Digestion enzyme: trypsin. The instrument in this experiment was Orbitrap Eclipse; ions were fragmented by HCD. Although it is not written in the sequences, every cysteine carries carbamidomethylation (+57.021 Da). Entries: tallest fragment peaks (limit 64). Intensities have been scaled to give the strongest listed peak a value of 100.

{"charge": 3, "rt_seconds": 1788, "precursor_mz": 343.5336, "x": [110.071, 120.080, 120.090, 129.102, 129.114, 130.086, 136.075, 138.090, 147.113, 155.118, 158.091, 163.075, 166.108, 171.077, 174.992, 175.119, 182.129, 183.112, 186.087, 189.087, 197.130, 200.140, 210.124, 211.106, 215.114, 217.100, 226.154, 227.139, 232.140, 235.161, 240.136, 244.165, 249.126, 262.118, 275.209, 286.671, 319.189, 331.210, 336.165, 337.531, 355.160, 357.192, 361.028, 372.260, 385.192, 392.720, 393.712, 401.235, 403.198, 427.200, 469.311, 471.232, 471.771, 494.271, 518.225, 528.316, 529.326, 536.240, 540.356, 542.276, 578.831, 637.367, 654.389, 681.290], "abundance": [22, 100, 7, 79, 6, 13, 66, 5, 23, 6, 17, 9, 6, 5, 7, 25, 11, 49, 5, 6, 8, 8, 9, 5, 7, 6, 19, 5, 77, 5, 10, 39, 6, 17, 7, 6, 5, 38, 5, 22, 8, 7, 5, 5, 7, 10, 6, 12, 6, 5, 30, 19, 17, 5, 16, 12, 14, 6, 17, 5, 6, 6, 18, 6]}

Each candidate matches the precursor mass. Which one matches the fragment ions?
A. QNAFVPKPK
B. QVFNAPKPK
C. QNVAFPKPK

B

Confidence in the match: 0.99
Ions assigned: y1 +K 147.113 | y2 +P 244.165 | y3 +K 372.260 | y4 +P 469.311 | y4^2+ 235.161 | y5 +A 540.356 | y6 +N 654.389 | y7^2+ +F 401.235 | y1-H2O 129.102 | y1-NH3 130.086 | y2-H2O 226.154 | y2-NH3 227.139 | y6-NH3 637.367 | y6-NH3^2+ 319.189 | y7-NH3^2+ 392.720 | b2-H2O 210.124 | b2-NH3 211.106 | b3-H2O 357.192 | b4-H2O 471.232 | b5-H2O 542.276 | a2 200.140 | p-H2O^3+ 337.531 | imm F 120.080